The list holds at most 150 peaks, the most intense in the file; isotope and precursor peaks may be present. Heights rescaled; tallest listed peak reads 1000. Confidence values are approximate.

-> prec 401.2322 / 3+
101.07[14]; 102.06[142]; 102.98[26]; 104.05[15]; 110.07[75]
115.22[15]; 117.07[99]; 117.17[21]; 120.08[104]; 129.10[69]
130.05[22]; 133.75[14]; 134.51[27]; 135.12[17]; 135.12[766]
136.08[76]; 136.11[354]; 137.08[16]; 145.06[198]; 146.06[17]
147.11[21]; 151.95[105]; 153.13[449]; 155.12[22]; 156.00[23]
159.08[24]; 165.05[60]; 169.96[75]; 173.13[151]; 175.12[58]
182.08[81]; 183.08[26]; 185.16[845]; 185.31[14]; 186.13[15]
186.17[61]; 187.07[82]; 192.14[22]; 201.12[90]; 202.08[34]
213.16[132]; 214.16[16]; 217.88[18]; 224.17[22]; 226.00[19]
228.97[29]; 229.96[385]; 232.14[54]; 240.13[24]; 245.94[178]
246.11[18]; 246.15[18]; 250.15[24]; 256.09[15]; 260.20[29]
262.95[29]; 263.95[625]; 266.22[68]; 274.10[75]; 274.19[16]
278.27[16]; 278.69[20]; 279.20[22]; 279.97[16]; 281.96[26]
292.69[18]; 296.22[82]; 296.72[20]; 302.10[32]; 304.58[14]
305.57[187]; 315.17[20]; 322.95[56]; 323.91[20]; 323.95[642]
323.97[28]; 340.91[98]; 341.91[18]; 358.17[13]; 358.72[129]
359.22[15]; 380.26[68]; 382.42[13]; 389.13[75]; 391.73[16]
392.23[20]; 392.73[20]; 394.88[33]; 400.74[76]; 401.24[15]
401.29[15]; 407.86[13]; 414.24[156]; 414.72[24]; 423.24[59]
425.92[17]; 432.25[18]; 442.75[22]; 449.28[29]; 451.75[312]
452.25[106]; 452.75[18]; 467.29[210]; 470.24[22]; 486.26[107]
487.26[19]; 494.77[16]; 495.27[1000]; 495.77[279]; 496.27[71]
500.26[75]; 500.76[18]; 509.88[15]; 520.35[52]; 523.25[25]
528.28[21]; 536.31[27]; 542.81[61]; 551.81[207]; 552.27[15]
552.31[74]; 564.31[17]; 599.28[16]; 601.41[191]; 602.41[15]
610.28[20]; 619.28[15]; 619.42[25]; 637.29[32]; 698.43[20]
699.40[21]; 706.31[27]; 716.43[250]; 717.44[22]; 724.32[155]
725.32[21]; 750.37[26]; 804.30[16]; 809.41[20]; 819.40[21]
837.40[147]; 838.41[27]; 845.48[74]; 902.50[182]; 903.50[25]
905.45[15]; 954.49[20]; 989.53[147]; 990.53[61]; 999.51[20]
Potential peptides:
  VLSGEDK[+6.0201]SNIK[+6.0201] (prob. 0.99)
Mods: a heavy SILAC label on K7 and a heavy SILAC label on K11
Formula: C38[13C]12H88N14O19
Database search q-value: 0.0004
Precursor neutral mass: 1200.675 Da
Order not shown by the fragments: none
Ions assigned:
495.27  y9++
185.16  a2
135.12  y1-H2O
153.13  y1
136.11  y1-NH3
451.75  y8++
495.77  y9++ isotope
716.43  y6
467.29  y4
551.81  y10++
145.06  internal SG
601.41  y5
902.50  y8
414.24  y7-H2O++
173.13  internal LS-CO
989.53  y9
102.06  imm. E
213.16  b2
358.72  y6++
452.25  y8++ isotope
117.07  internal SG-CO
201.12  internal LS
187.07  internal GE
274.10  internal SGE
389.13  internal SGED
845.48  y7
552.31  y10++ isotope
496.27  y9++ 2nd isotope
380.26  y3
266.22  y2
542.81  y10-H2O++
186.17  a2 isotope
990.53  y9 isotope
423.24  y7++
202.08  internal SN
302.10  internal GED
449.28  y4-H2O
903.50  y8 isotope
250.15  internal DK[+6.0201]
159.08  internal GE-CO
717.44  y6 isotope
442.75  y8-H2O++
699.40  y6-NH3
698.43  y6-H2O
315.17  internal SNI
452.75  y8++ 2nd isotope
292.69  y5-NH3++
146.06  internal SG isotope
214.16  b2 isotope
602.41  y5 isotope
256.09  internal SGE-H2O
359.22  y6++ isotope

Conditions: Sample origin: Mus musculus. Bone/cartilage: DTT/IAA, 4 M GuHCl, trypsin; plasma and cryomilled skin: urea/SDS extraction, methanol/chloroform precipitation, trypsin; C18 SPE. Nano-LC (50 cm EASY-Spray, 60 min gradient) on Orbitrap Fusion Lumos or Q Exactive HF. Recorded for this sample: treatment: pulsed SILAC heavy lysine diet. The enzyme used for digestion was trypsin. Method used for fragmentation: HCD.